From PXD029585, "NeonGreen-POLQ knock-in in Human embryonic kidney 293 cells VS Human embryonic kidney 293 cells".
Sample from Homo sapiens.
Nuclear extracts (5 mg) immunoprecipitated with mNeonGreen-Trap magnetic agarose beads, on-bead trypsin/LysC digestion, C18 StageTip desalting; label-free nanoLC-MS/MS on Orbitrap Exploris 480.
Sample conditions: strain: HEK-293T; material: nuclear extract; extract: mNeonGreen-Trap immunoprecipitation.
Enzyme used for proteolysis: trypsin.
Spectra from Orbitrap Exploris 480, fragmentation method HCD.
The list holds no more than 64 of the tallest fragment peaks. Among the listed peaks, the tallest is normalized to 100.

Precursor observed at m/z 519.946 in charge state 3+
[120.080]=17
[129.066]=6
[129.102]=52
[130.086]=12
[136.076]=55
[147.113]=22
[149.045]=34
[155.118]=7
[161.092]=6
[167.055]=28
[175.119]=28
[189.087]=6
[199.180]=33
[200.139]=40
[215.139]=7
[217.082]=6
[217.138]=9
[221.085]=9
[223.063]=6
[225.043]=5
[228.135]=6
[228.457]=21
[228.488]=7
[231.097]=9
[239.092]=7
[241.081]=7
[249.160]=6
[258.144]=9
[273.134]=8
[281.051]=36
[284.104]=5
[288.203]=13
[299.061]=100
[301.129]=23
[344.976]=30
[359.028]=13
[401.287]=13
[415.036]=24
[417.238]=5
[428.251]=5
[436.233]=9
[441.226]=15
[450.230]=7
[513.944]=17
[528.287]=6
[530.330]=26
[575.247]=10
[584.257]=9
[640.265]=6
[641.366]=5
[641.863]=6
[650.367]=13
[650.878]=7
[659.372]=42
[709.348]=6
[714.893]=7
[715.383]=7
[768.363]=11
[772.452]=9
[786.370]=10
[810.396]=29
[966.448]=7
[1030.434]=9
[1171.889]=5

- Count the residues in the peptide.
  Length: 12 residues.

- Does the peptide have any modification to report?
  None to report.

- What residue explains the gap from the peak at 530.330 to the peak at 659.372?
  The spacing comes out at 129.042. That corresponds to glutamate (E), residue mass 129.043.

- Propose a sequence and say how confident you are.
  EEQRDKLEEILR
Conf.: 99%

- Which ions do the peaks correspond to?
  659.37,y5
175.12,y1
530.33,y4
513.94,prec-H2O 3+
441.23,b7-H2O 2+
288.20,y2
401.29,y3
650.37,y10 2+
768.36,b6-H2O
786.37,b6
231.10,a2
772.45,y6
714.89,y11 2+
450.23,b7 2+
241.08,b2-H2O
528.29,internal-QRDK
641.86,y10-NH3 2+
640.27,b5-H2O
641.37,y5-H2O

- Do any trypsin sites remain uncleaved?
  Count: 2. Location: after R4 and K6.

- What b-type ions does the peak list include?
  b6 and b7.